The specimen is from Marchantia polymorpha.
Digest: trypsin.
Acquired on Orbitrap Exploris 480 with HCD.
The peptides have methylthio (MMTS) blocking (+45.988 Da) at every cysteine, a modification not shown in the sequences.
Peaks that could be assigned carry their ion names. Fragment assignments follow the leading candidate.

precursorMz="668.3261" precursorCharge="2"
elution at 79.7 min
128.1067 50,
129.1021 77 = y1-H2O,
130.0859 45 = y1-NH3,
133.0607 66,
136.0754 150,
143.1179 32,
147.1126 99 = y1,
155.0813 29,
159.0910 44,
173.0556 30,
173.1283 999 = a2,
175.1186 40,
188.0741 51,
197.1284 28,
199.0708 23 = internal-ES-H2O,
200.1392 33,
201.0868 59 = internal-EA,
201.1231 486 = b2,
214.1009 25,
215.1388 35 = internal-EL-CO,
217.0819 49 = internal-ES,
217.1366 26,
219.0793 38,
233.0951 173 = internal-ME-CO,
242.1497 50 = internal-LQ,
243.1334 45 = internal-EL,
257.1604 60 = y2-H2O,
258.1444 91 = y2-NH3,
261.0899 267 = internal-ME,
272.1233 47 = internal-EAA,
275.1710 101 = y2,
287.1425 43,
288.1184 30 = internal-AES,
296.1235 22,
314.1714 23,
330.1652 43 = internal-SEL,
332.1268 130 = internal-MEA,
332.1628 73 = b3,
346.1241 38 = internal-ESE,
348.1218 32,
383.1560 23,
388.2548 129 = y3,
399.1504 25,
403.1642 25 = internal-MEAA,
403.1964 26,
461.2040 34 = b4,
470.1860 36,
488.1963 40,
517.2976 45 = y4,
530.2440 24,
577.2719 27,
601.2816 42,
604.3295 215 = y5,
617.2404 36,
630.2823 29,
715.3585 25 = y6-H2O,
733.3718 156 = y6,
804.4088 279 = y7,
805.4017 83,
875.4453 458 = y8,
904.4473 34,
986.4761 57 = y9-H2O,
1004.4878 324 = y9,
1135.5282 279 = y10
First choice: SIMEAAESELQK
Chance of being right: 99%
Modifications: none
Chemical formula: C55H94N14O22S
Backbone bonds with an ion: 10 of 11
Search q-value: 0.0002
Protein match: LysM domain-containing protein (AXG93_4448s1050, A0A176VD03)
Residues: 1190-1201
Taxon: Marchantia polymorpha
Precursor neutral mass: 1334.638 Da
Termini: one end was not made by the enzyme
Residues the ladder does not order: S1-I2